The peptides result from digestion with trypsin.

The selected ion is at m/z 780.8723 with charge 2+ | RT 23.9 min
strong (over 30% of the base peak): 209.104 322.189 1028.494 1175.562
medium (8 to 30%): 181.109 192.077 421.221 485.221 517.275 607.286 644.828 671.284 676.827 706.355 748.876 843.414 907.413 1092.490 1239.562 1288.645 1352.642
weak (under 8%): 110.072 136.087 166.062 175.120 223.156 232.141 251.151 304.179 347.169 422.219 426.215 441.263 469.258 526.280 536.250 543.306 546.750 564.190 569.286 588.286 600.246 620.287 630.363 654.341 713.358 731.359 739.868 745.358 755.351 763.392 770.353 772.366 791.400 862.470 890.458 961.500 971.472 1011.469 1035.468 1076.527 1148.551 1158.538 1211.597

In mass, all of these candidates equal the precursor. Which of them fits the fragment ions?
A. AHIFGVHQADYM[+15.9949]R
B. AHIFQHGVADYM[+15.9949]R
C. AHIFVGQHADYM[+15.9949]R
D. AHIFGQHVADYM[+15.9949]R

D, i.e. AHIFGQHVADYM[+15.9949]R.

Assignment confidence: 0.99
Peak assignments:
- immonium H, 110.072
- y1, 175.120
- a2, 181.109
- b2, 209.104
- internal HI-CO, 223.156
- internal HI, 251.151
- b3-H2O, 304.179
- b3, 322.189
- y3-CH4SO, 421.221
- internal GQHV, 422.219
- a4, 441.263
- b4, 469.258
- y3, 485.221
- b5, 526.280
- y4-CH4SO, 536.250
- y9²⁺, 546.750
- y4, 600.246
- y5-CH4SO, 607.286
- y11-CH4SO²⁺, 644.828
- b6, 654.341
- y5, 671.284
- y11²⁺, 676.827
- y6-CH4SO, 706.355
- y12-CH4SO²⁺, 713.358
- y12²⁺, 745.358
- prec-CH4SO²⁺, 748.876
- y6, 770.353
- prec-NH3²⁺, 772.366
- b7, 791.400
- y7-CH4SO, 843.414
- a8, 862.470
- b8, 890.458
- y7, 907.413
- b9, 961.500
- y8-CH4SO, 971.472
- y9-CH4SO, 1028.494
- y8, 1035.468
- b10, 1076.527
- y9, 1092.490
- y10-CH4SO, 1175.562
- y10, 1239.562
- y11-CH4SO, 1288.645
- y11, 1352.642